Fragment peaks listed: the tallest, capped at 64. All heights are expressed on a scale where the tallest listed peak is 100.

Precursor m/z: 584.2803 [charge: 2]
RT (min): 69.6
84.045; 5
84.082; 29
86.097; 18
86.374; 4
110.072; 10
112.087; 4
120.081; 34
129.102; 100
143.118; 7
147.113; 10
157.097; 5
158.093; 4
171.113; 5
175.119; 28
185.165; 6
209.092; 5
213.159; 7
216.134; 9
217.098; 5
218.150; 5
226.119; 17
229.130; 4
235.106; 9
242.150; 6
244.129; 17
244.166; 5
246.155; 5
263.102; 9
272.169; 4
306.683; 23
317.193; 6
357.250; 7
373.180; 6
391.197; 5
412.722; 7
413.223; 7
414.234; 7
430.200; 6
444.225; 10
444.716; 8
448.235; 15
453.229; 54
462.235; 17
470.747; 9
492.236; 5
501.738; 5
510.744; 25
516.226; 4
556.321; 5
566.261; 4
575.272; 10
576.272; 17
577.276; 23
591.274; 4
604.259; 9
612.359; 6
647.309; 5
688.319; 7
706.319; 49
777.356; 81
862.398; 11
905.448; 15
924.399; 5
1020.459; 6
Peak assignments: y1 175.119 | y2 246.155 | y3 317.193 | y4 448.235 | y5 577.276 | y6 706.319 | y7 777.356 | y8 905.448 | y8^2+ 453.229 | y9^2+ 510.744 | b2 263.102 | b3 391.197 | b4 462.235 | b5 591.274 | y1-NH3 158.093 | y2-NH3 229.130 | y8-NH3^2+ 444.716 | y9-H2O^2+ 501.738 | b4-H2O 444.225 | a2 235.106 | precursor-H2O^2+ 575.272 | internal DK-CO 216.134 | internal DK 244.129 | immonium E-H2O 84.045 | immonium K-NH3 84.082 | immonium R-NH3 112.087 | immonium F 120.081
Candidate: FDKAEEMAAR (high, 99%)
Theoretical neutral mass: 1166.5390 Da; Precursor mass error: +6.0 ppm; Matched intensity: 56%; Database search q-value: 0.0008; Precursor neutral mass: 1166.546 Da; Peptide ends: one end was not made by the enzyme; Stretches of unproven order: none

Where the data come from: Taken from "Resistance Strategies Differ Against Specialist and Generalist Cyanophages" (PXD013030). The sample: organism: Synechococcus; treatment: cyanophage infection. The sample was digested using trypsin. MS instrument: Q Exactive | fragmentation: HCD.